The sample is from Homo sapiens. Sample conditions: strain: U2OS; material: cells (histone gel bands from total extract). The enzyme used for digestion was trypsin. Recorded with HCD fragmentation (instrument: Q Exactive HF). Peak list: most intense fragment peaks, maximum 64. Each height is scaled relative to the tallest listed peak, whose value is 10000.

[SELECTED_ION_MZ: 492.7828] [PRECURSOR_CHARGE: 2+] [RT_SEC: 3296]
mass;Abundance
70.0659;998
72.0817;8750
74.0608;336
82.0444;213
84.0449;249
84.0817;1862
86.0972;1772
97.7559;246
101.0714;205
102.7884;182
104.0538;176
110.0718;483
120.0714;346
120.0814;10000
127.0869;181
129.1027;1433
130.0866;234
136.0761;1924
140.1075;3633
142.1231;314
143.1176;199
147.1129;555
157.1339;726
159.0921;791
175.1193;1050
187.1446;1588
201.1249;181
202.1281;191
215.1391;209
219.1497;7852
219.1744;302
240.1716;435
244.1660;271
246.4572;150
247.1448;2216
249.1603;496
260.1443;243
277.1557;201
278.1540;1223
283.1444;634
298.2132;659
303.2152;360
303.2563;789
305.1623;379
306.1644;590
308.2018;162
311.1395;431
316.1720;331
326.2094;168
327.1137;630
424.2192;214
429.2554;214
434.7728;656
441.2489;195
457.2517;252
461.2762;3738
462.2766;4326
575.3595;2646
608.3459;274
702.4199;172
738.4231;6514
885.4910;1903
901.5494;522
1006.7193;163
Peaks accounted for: 120.0814 -> Imm-F | 72.0817 -> Imm-V | 219.1497 -> a2 | 738.4231 -> y5 | 462.2766 -> y3 | 461.2762 -> int YLK[+56.0262] | 575.3595 -> y4 | 247.1448 -> b2 | 136.0761 -> Imm-Y | 885.4910 -> y6 | 84.0817 -> Imm-K-NH3 | 86.0972 -> Imm-L/I | 129.1027 -> y1-H2O | 278.1540 -> y2 | 298.2132 -> int LK[+56.0262] | 283.1444 -> int FY-CO | 147.1129 -> y1 | 249.1603 -> int YL-CO | 311.1395 -> int FY | 316.1720 -> int K[+56.0262]M | 608.3459 -> int FYLK[+56.0262] | 260.1443 -> y2-H2O | 130.0866 -> y1-NH3 | 429.2554 -> int LK[+56.0262]M | 277.1557 -> int YL | 104.0538 -> Imm-M
Candidate: VFYLK[+56.0262]MK [fairly high, 90%]
PTMs: propionylation on K5 | Molecular formula: C49H77N9O10S | Matched intensity: 76% | Bond coverage: 6 of 6 | Residues whose order the peaks leave open: none